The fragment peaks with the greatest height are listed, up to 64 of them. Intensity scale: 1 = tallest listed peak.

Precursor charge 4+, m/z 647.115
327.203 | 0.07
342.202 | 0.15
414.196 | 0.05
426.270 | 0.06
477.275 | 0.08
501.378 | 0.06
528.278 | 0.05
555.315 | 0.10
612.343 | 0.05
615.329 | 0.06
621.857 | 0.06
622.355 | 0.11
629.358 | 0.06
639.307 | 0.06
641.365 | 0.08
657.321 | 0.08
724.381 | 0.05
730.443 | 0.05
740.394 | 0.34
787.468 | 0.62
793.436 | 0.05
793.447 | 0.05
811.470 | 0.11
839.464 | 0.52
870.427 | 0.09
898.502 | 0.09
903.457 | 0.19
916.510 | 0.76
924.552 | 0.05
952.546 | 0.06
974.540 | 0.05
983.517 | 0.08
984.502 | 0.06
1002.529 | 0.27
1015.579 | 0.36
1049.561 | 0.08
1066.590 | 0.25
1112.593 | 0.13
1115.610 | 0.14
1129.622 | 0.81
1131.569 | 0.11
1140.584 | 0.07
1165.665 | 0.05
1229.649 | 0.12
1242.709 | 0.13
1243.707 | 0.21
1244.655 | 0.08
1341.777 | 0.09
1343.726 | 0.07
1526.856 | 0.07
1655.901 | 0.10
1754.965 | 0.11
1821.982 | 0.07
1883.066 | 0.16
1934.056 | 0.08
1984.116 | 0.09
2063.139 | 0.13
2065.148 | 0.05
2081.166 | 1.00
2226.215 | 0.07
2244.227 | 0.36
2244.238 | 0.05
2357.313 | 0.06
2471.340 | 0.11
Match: LDIYPTKVEGQVINVEGNDKILK
Confidence in the match: 0.99
Modified residues: none
Molecular formula: C116H193N29O37
Calculated monoisotopic mass: 2584.4112 Da
Order taken from the database: L1-D2, G10-Q11, N18-D19, K20-K23
Fragment ions: 327.203 PTK internal; 342.202 b(3)+; 414.196 VEGQ internal; 426.270 PTKV internal; 501.378 y(4)+; 555.315 PTKVE internal; 621.857 y(11)++; 730.443 y(6)+; 787.468 y(7)+; 898.502 y(8)-H2O+; 916.510 y(8)+; 1015.579 y(9)+; 1112.593 y(10)-NH3+; 1129.622 y(10)+; 1242.709 y(11)+; 1244.655 b(11)+; 1341.777 y(12)+; 1343.726 b(12)+; 1526.856 y(14)+; 1655.901 y(15)+; 1754.965 y(16)+; 1883.066 y(17)+; 1984.116 y(18)+; 2063.139 y(19)-H2O+; 2081.166 y(19)+; 2226.215 y(20)-H2O+; 2244.227 y(20)+; 2357.313 y(21)+

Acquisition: Source species: Chryseobacterium nematophagum. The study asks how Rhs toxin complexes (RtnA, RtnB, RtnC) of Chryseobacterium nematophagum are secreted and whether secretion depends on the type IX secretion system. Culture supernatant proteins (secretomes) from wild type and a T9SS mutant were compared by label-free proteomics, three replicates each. Experimental condition: material: culture supernatant (secreted proteins); genotype: wild type; time: overnight culture; extract: TCA precipitation. Digest: trypsin. Acquisition instrument: timsTOF HT.